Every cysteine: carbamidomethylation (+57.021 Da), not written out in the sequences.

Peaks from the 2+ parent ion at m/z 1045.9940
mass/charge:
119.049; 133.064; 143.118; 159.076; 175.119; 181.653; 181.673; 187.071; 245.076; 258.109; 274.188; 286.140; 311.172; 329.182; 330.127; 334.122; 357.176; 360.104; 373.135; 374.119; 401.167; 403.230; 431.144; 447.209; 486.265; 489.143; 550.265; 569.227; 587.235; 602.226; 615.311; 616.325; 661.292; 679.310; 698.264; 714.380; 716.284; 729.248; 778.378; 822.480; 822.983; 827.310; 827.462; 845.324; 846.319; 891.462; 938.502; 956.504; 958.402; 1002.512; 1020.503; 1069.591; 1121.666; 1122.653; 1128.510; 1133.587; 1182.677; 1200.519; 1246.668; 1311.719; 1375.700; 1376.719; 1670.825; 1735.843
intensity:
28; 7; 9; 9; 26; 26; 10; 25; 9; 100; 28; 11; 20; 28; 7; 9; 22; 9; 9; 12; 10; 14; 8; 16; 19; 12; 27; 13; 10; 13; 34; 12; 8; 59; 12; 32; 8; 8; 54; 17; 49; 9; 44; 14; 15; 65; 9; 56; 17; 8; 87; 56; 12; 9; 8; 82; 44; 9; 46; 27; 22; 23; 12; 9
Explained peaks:
- a2, 159.076
- y1, 175.119
- b2, 187.071
- internal DE, 245.076
- b3, 258.109
- y2, 274.188
- internal DAV, 286.140
- a4, 329.182
- b4, 357.176
- internal DDE, 360.104
- internal DEE, 374.119
- internal DAVD, 401.167
- y3, 403.230
- y4-CH4SO, 486.265
- internal DDEE, 489.143
- y4, 550.265
- b6, 587.235
- y5-CH4SO, 615.311
- y5-H2O, 661.292
- y5, 679.310
- b7-H2O, 698.264
- y6-CH4SO, 714.380
- y6, 778.378
- b8-H2O, 827.310
- y7-CH4SO, 827.462
- b8, 845.324
- y7, 891.462
- y8-CH4SO, 956.504
- b9, 958.402
- y8, 1020.503
- y9-CH4SO, 1069.591
- y9, 1133.587
- y10-CH4SO, 1182.677
- b11, 1200.519
- y10, 1246.668
- y11-CH4SO, 1311.719
Possible sequences:
* ADAVDDEELLELVEM(ox)EVR 0.99
Modifications: oxidation on M15
Elemental formula: C87H143N21O36S
Error: +0.4 ppm
Backbone bonds with an ion: 14 of 17
Taxon: Mycobacterium tuberculosis
Observed mass: 2089.973 Da

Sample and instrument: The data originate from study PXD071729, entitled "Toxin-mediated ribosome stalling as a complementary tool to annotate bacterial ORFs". Organism of origin: Mycobacterium tuberculosis H37Rv. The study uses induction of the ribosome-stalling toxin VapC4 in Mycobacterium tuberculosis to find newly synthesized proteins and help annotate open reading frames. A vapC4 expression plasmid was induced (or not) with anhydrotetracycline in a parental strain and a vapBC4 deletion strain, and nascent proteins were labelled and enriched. Protease used: trypsin. Instrument: Orbitrap Eclipse.